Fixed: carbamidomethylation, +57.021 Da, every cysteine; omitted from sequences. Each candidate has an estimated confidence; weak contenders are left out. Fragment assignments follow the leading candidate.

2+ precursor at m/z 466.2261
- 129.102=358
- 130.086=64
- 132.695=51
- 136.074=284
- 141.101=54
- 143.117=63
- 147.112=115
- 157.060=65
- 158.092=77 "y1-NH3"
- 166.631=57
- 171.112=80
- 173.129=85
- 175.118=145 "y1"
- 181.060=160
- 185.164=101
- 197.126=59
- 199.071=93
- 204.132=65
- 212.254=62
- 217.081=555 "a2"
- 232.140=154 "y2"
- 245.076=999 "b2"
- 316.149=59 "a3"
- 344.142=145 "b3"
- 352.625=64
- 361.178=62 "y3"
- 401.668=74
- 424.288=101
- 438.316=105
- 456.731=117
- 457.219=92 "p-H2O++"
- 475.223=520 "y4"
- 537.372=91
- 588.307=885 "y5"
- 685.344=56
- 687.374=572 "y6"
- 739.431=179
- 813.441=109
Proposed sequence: DEVLNEGR [confident, 99%]
PTMs: none | Chemical formula: C37H62N12O16 | Precursor error: -3.2 ppm | Explained intensity: 61% | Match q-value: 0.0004 | Protein: Perilipin-1 homolog (plin-1, A8WHP8) | Residues: 361-368 | Taxon: Caenorhabditis elegans | Neutral mass: 930.438 Da

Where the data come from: Organism(s): Caenorhabditis elegans. Digested with trypsin. Acquisition details: instrument Orbitrap Exploris 480, fragmentation HCD.